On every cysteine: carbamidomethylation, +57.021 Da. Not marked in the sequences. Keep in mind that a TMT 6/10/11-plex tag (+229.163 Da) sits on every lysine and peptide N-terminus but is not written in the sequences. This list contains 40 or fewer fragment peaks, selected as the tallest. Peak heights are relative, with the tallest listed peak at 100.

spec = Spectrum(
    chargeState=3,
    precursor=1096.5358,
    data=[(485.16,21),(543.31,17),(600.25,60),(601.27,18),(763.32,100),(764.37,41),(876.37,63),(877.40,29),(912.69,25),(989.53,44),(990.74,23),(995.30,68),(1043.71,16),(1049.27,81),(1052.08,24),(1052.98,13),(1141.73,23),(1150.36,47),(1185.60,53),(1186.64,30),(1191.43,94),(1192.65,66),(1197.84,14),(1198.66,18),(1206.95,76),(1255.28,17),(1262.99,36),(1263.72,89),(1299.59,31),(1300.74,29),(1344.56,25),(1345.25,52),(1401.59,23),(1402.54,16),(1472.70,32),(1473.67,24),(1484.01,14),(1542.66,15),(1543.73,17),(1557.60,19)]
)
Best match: EALGSM[+15.9949]GNDAPLACLNENPVLLYDYFR
How sure: very high
Modified residues: oxidation on M6; Chemical formula: C142[13C]4H224N35[15N]O46S2; Precursor mass error: +0.4 ppm; Source protein: Glutamate synthase [NADH] (GLT1, Q12680); Protein positions: 539-565; Species: Saccharomyces cerevisiae
Fragment ions: y3 = 485.16, y4 = 600.25, y5 = 763.32, y6 = 876.37, y7 = 989.53, y9 = 1185.60, y10 = 1299.59, y12 = 1542.66, y17^2 = 1049.27, b3 = 543.31, b10 = 1191.43, b12 = 1401.59, b13 = 1472.70, b17^2 = 995.30, b18^2 = 1052.08, b20^2 = 1150.36, b21^2 = 1206.95, b22^2 = 1262.99, b25^2 = 1484.01, b26^2 = 1557.60, b21-H2O^2 = 1197.84, y23^2 or b23^2 = 1344.56, y4 isotope = 601.27, y5 isotope = 764.37, y6 isotope = 877.40, y9 isotope = 1186.64, y10 isotope = 1300.74, b12 isotope = 1402.54, b13 isotope = 1473.67, y12 isotope = 1543.73

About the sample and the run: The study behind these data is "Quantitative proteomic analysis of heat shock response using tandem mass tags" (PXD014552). Sample from Saccharomyces cerevisiae. The sample: run type: fraction series; method: TMT 2-plex, multinotch SPS-MS3, Orbitrap Fusion; fraction: super-fraction 4. Fragments were measured at unit resolution, so match them within 0.5 m/z.